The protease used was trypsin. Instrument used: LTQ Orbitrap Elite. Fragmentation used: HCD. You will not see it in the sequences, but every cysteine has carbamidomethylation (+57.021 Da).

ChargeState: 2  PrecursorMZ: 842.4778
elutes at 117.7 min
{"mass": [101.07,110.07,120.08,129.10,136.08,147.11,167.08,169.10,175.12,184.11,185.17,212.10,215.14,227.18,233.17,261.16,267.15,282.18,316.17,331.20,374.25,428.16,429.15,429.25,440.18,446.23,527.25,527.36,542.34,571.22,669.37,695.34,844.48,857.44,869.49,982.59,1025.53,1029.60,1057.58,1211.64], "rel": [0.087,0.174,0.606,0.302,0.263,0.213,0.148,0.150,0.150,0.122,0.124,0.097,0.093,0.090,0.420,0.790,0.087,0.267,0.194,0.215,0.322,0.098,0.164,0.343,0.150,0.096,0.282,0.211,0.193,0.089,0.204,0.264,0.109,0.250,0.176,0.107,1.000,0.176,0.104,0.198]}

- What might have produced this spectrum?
  FLLVSVPAPNSIDPSK
Probability: 99%

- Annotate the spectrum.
  120.08,F immonium
129.10,y1-18
147.11,y1
169.10,int(PA)
184.11,int(PN-28)
212.10,int(PN)
227.18,int(LL)
233.17,a2
261.16,b2
331.20,y3
374.25,b3
446.23,y4
527.25,int(PNSID)
542.34,b5-18
857.44,y8
1025.53,y10
1211.64,y12

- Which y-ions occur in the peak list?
  y1, y3, y4, y8, y10 and y12.